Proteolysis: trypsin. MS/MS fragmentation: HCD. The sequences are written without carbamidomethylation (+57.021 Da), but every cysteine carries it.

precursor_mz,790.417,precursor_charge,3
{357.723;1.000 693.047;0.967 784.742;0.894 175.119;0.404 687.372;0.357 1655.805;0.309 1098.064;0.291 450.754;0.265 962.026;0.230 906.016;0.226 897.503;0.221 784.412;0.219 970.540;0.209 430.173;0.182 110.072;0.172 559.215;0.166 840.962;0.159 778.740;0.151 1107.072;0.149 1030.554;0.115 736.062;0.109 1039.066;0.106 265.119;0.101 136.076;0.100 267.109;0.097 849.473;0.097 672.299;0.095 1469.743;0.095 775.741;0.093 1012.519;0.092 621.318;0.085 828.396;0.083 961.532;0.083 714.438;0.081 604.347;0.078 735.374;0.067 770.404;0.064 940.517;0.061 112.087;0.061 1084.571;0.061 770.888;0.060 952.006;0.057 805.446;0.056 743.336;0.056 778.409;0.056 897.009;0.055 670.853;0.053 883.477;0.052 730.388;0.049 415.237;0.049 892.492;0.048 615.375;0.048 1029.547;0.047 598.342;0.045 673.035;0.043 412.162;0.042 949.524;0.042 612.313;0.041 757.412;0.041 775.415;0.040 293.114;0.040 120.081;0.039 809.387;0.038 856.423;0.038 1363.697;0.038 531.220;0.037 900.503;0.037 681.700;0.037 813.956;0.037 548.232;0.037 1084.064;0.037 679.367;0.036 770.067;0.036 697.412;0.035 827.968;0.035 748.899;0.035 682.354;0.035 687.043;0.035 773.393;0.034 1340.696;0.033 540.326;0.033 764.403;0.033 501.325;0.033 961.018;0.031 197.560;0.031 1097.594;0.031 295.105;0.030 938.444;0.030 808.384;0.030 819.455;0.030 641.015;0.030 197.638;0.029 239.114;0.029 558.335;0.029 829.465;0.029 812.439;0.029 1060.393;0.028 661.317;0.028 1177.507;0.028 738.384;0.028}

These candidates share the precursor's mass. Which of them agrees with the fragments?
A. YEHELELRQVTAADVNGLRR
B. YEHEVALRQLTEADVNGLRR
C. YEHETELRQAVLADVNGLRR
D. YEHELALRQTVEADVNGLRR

The answer is YEHELALRQTVEADVNGLRR, option D. Per candidate, the matched b and y ions number 23 for A, 24 for B, 21 for C and 32 for D.

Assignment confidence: 0.99
Explained peaks:
175.119  y1
501.325  y4
615.375  y5
714.438  y6
357.723  y6(2+)
829.465  y7
415.237  y7(2+)
900.503  y8
450.754  y8(2+)
1029.547  y9
679.367  y12(2+)
757.412  y13(2+)
813.956  y14(2+)
849.473  y15(2+)
906.016  y16(2+)
970.540  y17(2+)
1039.066  y18(2+)
693.047  y18(3+)
736.062  y19(3+)
293.114  b2
430.173  b3
559.215  b4
672.299  b5
743.336  b6
856.423  b7
1012.519  b8
621.318  b10(2+)
1340.696  b11
670.853  b11(2+)
1469.743  b12
735.374  b12(2+)
770.888  b13(2+)
1655.805  b14
1098.064  b19(2+)
598.342  y5-NH3
697.412  y6-NH3
812.439  y7-NH3
883.477  y8-NH3
748.899  y13-NH3(2+)
805.446  y14-NH3(2+)
840.962  y15-NH3(2+)
897.009  y16-H2O(2+)
897.503  y16-NH3(2+)
961.532  y17-H2O(2+)
962.026  y17-NH3(2+)
1030.554  y18-NH3(2+)
412.162  b3-H2O
612.313  b10-H2O(2+)
265.119  a2
531.220  a4
784.412  parent-H2O(3+)
784.742  parent-NH3(3+)
239.114  internal EH-CO
267.109  internal EH
110.072  imm. H
112.087  imm. R-NH3
136.076  imm. Y